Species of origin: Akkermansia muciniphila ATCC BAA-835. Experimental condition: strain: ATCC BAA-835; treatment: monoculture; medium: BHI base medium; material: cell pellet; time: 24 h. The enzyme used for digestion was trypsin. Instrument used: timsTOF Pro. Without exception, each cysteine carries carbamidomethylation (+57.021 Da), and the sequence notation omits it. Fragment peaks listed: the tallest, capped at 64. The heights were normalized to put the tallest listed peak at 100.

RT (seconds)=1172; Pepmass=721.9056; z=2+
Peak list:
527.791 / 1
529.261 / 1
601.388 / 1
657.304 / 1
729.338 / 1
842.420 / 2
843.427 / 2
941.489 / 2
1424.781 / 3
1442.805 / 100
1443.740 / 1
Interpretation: KGDEVEAIVLEIK
Probability correct: 90%
Mods: none | Elemental formula: C64H111N15O22 | Bond coverage: 5 of 12 | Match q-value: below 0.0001 | Species: Akkermansia muciniphila | Observed mass: 1441.797 Da
Explained peaks:
527.791	b10^2
529.261	b5
601.388	y5
729.338	b7
842.420	b8
843.427	b8+i
941.489	b9
1442.805	precursor